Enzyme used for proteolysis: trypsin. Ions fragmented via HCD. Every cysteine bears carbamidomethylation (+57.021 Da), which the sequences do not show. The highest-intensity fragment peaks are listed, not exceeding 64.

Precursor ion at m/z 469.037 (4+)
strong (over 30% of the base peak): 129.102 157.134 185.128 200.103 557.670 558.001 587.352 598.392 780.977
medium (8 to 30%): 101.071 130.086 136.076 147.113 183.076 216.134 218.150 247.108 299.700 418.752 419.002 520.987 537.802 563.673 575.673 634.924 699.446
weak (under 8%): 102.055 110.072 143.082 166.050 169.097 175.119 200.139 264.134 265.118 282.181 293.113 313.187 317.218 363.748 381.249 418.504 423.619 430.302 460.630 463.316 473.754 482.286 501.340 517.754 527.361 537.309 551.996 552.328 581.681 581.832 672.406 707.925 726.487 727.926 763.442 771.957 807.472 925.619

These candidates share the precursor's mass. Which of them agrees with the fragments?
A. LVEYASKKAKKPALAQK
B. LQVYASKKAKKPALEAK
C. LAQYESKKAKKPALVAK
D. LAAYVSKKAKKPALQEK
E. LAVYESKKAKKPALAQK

Choose C, LAQYESKKAKKPALVAK. Matched b and y fragment ions: 4 for A, 3 for B, 21 for C, 4 for D and 6 for E.

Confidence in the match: 99%
Fragment annotation: immonium Q 101.071 | immonium E 102.055 | y(1)-H2O 129.102 | y(1)-NH3 130.086 | immonium Y 136.076 | y(1) 147.113 | a(2) 157.134 | PA internal 169.097 | b(2) 185.128 | AQ internal 200.103 | y(2)-H2O 200.139 | SK internal 216.134 | y(2) 218.150 | YE-CO internal 265.118 | PAL internal 282.181 | YE internal 293.113 | y(6)++ 299.700 | b(3) 313.187 | y(3) 317.218 | y(7)++ 363.748 | PALV internal 381.249 | y(12)+++ 423.619 | y(4) 430.302 | y(9)++ 463.316 | y(5) 501.340 | y(14)+++ 520.987 | y(10)++ 527.361 | y(15)+++ 563.673 | y(16)+++ 587.352 | y(6) 598.392 | y(12)++ 634.924 | y(13)++ 699.446 | y(7) 726.487 | y(14)++ 780.977 | y(9) 925.619